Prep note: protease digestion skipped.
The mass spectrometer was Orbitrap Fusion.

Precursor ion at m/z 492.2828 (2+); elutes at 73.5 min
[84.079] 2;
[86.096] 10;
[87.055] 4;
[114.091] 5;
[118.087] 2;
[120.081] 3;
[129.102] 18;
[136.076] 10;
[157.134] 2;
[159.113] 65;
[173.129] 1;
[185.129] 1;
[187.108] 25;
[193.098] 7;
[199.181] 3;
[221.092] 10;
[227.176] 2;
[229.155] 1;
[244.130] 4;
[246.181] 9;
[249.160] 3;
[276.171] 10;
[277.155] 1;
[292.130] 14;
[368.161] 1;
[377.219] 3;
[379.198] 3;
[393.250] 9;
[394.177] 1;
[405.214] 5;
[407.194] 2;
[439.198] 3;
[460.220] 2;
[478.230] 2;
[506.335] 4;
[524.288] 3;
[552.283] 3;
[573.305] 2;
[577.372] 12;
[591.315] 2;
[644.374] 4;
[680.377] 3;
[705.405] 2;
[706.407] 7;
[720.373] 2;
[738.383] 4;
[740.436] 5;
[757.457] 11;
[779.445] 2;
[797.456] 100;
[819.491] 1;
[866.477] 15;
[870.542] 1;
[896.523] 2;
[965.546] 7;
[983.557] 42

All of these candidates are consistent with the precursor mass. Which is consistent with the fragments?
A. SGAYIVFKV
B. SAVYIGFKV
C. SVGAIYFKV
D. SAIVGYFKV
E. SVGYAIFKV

SVGYAIFKV (E). Looking at matched b and y ions, we get 7 for A, 7 for B, 11 for C, 7 for D and 15 for E.

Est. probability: 99%
Identified fragments:
imm. L/I 86.10
y1 118.09
imm. F 120.08
imm. Y 136.08
int AI-CO 157.13
a2 159.11
int AI 185.13
b2 187.11
int GY-CO 193.10
int GY 221.09
y2-NH3 229.16
b3 244.13
y2 246.18
int FK 276.17
int GYA 292.13
a4 379.20
y3 393.25
int GYAI 405.21
b4 407.19
b5-H2O 460.22
b5 478.23
y4 506.34
b6-H2O 573.31
y5 577.37
b6 591.32
b7-H2O 720.37
b7 738.38
y6 740.44
y7 797.46
b8 866.48
y8 896.52
parent 983.56